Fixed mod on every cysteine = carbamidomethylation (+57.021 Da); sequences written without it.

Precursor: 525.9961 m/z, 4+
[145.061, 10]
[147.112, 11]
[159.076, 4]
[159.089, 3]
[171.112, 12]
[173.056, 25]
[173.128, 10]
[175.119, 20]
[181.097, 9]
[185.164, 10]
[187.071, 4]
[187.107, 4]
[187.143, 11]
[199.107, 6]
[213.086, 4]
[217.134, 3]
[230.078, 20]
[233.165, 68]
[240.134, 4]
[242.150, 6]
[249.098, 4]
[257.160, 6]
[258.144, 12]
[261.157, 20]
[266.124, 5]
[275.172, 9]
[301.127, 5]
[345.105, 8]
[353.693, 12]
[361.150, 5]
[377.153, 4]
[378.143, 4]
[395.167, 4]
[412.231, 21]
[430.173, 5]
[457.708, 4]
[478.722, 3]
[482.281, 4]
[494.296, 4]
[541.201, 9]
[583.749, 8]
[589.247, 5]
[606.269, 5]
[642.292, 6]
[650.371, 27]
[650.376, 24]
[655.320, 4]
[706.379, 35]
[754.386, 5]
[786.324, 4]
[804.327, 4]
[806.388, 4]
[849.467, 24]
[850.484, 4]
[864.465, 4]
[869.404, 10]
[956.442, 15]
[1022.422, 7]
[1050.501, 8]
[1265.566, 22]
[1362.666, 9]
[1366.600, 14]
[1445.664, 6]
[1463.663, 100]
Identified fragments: y_1 +K (147.112), y_2 +Q (275.172), y_3 +H (412.231), y_6 +NDI (754.386), y_7 +D (869.404), y_8 +S (956.442), y_8 2+ (478.722), y_11 2+ +PTE (642.292), b_2 +FL (261.157), b_5 +QEH (655.320), y_2-H2O (257.160), y_2-NH3 (258.144), y_11-H2O (1265.566), a_2 (233.165), internal DND (345.105), internal QEH-H2O (377.153), internal QEH (395.167), internal EHY (430.173)
Matches:
#1 FLQEHYPTESDNDIHQK, 99%
Mods: none
Precursor mass error: +0.2 ppm
Matched intensity: 31%
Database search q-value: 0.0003
Source protein: PUM-HD domain-containing protein (puf-11, Q8IU00)
Residues: 161-177
Measured neutral mass: 2099.955 Da

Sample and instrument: Biological source: Caenorhabditis elegans. Sample details: material: whole worm lysate, RNA bait pulldown; time: gravid adult; medium: NGM plates with E. coli HB101. Proteins were digested with trypsin. Spectra from Q Exactive. Multiply charged fragments may be listed at their singly charged m/z, since the data were charge-deconvoluted.